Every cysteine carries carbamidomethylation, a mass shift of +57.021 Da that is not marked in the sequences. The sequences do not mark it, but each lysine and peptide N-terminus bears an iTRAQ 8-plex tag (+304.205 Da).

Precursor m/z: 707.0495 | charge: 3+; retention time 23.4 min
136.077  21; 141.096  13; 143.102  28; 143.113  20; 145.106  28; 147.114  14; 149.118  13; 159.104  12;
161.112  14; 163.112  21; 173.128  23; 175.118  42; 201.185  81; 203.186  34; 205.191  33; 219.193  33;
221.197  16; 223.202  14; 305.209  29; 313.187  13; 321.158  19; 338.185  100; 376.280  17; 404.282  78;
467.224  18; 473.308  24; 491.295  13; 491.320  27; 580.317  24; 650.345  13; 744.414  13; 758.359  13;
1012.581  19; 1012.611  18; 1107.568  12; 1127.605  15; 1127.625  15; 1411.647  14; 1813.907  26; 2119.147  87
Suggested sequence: VSISEGDDKIEYR
Estimated confidence: secure, 99%
PTMs: only the fixed ones
Molecular formula: C78[13C]14H151N23[15N]2O31
Precursor mass error: -7.1 ppm
Intensity explained: 48%
Backbone bonds with an ion: 9 of 12
From protein: Fibrillarin (FBLL1, A0ABI8AII1)
Organism: Felis catus
Observed mass: 2118.127 Da
Stretches of unproven order: I3-E5, G6-D7
Peak labels: immonium Y at 136.077; y1 at 175.118; y2-NH3 at 321.158; y2 at 338.185; a1 at 376.280; b1 at 404.282; y3 at 467.224; b2-H2O at 473.308; b2 at 491.320; y4 at 580.317; y8++ at 650.345; y5 at 1012.611; b8 at 1107.568; y6 at 1127.625; precursor at 2119.147

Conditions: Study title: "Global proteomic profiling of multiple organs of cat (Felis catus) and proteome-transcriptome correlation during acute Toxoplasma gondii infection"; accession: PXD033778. Sampled organism(s): Felis catus. The sample: time: 7 days post-infection. Enzyme used for proteolysis: trypsin. What were the spectra measured on? TripleTOF 5600.